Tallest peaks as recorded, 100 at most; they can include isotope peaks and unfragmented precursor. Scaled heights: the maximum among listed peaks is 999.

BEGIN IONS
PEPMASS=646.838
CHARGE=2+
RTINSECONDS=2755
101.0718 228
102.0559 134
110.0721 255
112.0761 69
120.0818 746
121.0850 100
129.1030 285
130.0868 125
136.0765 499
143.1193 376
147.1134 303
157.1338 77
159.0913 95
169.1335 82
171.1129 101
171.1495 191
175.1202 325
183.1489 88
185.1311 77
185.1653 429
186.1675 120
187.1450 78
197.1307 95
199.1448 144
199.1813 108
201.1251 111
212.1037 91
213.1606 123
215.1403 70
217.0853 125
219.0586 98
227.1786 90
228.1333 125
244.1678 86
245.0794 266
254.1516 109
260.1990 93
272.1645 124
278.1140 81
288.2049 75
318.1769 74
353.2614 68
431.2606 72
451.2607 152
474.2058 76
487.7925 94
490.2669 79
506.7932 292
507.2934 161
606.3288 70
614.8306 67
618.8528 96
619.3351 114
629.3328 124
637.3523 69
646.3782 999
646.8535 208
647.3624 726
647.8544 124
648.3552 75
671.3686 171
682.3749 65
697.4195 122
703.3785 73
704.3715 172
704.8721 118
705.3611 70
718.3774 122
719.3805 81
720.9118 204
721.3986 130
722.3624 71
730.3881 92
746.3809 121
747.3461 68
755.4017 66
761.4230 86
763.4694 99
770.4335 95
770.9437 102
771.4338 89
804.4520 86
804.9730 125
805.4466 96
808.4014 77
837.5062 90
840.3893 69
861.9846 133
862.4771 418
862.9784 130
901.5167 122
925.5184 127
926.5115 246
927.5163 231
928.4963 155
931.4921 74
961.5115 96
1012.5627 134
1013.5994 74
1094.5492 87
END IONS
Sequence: DEFPM[Oxidation]ILIGNK [99%]
Elemental formula: C58H93N13O18S | Cleavages seen: 6 of 10 | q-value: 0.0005 | Protein match: Ras-related protein R-Ras2 (RRAS2, P62070) | Location: 118-128 | Taxon: Homo sapiens | Order not shown by the fragments: D1-E2, M5-L7, G9-N10
Peak annotations: 102.0559 [E immonium], 120.0818 [F immonium], 121.0850 [F immonium M+1], 129.1030 [y1-H2O], 130.0868 [y1-NH3], 147.1134 [y1], 217.0853 [a2], 245.0794 [b2], 318.1769 [y3], 431.2606 [y4], 451.2607 [y8++], 614.8306 [parent-CH4SO++], 804.4520 [y7], 901.5167 [y8]

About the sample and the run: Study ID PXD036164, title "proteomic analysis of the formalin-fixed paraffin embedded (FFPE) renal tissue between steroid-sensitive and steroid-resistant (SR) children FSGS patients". Biological source: Homo sapiens. Recorded for this sample: material: kidney biopsy, formalin-fixed paraffin-embedded; clinical group: focal segmental glomerulosclerosis (children). Protein digestion was performed with trypsin. Measured on Q Exactive HF (HCD).